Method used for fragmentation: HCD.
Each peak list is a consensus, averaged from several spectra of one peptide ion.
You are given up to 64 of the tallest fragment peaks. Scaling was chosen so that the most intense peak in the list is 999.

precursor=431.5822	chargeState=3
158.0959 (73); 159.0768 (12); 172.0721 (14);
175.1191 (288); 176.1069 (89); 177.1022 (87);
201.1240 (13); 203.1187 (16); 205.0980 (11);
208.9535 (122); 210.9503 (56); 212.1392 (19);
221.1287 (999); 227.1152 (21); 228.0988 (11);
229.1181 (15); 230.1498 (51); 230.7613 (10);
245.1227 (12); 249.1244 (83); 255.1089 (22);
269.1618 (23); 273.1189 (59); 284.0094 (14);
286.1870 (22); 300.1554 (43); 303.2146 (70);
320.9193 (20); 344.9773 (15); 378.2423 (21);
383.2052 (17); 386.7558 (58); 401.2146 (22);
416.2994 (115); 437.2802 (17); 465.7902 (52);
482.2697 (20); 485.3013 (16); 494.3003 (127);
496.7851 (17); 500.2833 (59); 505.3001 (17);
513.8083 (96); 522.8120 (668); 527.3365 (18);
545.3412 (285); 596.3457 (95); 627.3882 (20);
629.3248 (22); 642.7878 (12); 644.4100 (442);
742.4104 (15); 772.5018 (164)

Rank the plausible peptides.
TFGGGTKVEIKR
Probability: 0.99

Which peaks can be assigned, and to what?
y1 (175.1191), y2 (303.2146), y3 (416.2994), y4 (545.3412), y5 (644.4100), y6 (772.5018), y6(2+) (386.7558), y7(2+) (437.2802), y8(2+) (465.7902), y9(2+) (494.3003), y10(2+) (522.8120), y11(2+) (596.3457), b2 (249.1244), y2-17 (286.1870), y4-18 (527.3365), y5-17 (627.3882), y6-17(2+) (378.2423), y9-18(2+) (485.3013), y10-18(2+) (513.8083), a2 (221.1287), int GT (159.0768), int GGG (172.0721), int FG-28 (177.1022), int VE-28 (201.1240), int FG (205.0980), int TK-18 (212.1392), int VE (229.1181), int TK (230.1498), int GGGT (273.1189)